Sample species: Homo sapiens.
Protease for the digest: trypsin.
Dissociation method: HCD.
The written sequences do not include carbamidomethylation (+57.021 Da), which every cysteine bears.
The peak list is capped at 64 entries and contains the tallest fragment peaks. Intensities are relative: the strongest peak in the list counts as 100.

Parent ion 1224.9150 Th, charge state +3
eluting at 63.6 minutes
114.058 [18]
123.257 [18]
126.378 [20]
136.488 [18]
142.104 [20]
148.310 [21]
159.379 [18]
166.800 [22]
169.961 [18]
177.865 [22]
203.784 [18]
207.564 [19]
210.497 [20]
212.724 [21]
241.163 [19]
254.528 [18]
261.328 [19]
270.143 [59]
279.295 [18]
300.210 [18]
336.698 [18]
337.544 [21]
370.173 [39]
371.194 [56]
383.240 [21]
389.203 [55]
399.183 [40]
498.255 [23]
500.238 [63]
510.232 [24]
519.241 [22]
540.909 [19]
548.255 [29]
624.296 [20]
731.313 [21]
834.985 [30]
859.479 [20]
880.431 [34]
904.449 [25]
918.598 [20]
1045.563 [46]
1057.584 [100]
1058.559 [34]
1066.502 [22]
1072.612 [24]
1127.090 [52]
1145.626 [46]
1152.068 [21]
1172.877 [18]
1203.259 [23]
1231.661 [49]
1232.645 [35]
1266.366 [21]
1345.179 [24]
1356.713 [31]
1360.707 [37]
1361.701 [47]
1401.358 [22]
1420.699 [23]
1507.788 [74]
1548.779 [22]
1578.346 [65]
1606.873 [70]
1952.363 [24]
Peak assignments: y3 at 383.240 | b4 at 389.203 | b3-H2O at 270.143 | b4-H2O at 371.194 | b5-H2O at 500.238
Hits:
  SSLTEPTAEVYN[Deamidated]QYPSNALVFESSPFNTGSAHVK - 15%
  SSLTEPTAEVYNQYPSN[Deamidated]ALVFESSPFNTGSAHVK - 15%
  SSLTEPTAEVYNQ[Deamidated]YPSNALVFESSPFNTGSAHVK - 10%
  SSLTEPTAEVYNQYPSNALVFESSPFNTGSAHVK at M+1 - 10%